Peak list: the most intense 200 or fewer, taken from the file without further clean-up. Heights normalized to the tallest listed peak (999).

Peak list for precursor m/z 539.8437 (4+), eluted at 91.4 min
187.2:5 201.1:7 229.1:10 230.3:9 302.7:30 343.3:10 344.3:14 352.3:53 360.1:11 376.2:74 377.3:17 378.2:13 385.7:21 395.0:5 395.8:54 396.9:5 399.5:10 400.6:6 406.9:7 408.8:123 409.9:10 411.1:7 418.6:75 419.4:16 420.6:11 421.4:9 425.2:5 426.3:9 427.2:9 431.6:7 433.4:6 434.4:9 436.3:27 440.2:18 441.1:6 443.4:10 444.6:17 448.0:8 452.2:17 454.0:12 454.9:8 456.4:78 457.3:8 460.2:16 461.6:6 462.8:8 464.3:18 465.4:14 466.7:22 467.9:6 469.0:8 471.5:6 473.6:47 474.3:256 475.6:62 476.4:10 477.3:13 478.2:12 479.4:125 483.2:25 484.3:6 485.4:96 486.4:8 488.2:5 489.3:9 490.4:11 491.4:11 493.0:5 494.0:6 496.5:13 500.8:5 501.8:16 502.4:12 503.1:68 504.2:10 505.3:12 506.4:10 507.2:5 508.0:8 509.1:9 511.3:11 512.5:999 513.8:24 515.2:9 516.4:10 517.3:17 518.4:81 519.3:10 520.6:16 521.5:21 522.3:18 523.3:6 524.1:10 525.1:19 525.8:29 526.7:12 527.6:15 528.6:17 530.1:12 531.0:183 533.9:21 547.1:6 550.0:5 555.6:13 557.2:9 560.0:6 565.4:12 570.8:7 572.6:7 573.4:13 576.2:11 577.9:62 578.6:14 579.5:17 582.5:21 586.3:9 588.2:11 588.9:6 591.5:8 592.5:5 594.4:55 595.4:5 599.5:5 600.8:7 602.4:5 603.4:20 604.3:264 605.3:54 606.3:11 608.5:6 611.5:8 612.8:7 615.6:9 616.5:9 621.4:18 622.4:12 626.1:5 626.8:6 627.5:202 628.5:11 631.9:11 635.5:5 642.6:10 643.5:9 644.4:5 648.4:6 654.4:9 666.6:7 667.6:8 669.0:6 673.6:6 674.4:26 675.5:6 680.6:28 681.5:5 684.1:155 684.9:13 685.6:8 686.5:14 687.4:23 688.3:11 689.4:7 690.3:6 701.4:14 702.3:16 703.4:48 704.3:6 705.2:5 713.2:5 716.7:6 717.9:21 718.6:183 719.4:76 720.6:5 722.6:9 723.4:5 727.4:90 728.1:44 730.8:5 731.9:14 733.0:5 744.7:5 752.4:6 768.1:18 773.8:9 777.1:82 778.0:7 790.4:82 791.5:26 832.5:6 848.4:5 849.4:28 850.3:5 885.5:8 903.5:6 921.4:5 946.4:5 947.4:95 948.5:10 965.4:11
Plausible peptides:
  (tmt)-K(tmt)LININVLSVC(nem)K(tmt) (99%)
Calculated mass: 2155.3371 Da
Intensity explained: 26%
Source protein: Very-long-chain 3-oxoacyl-CoA reductase (Hsd17b12, O70503)
Position in protein: 156-167
Species: Mus musculus
Order not shown by the fragments: K1-N6
Identified fragments: y1 = 376.2 | y2 = 604.3 | y2²⁺ = 302.7 | y3 = 703.4 | y3²⁺ = 352.3 | y4 = 790.4 | y4²⁺ = 395.8 | b6²⁺ = 577.9 | b7²⁺ = 627.5 | b8²⁺ = 684.1 | b9²⁺ = 727.4 | b10²⁺ = 777.1 | b9-H2O²⁺ = 718.6 | y1 iso1 = 377.3 | y2 iso1 = 605.3 | y3 iso1 = 704.3 | y4 iso1 = 791.5

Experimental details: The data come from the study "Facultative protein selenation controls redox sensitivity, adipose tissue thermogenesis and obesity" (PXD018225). organism=Mus musculus. The proteins were cleaved with trypsin. Fragmentation by CID; spectra measured on LTQ Orbitrap Velos. The fragment scans are low resolution (about ±0.5 m/z).